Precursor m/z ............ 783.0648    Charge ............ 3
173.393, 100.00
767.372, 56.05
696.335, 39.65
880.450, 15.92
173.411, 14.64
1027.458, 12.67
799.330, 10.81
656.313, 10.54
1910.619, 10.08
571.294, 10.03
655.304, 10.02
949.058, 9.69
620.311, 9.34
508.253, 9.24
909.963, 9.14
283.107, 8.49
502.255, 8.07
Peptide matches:
  EVSQQTPQEIVDLIASTFADR: 90%
Modifications: none
Formula: C101H163N27O37
Theoretical neutral mass: 2346.1703 Da
Error: +1.0 ppm
Cleavages seen: 5 of 20
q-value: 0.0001
Protein match: UvrABC system protein A (uvrA, A0A0D8FX64)
Species: Ferrimicrobium acidiphilum
Peak annotations:
y7: 767.37
y6: 696.34
y8: 880.45
b9: 1027.46
b6-H2O: 655.30
y4: 508.25

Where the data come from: The sample comes from Ferrimicrobium acidiphilum DSM 19497. Conditions of this sample: run type: fraction series; strain: DSM 19497; material: cells; fraction: basic reverse phase fraction 02. Digested with trypsin. Acquired on Orbitrap Fusion with HCD.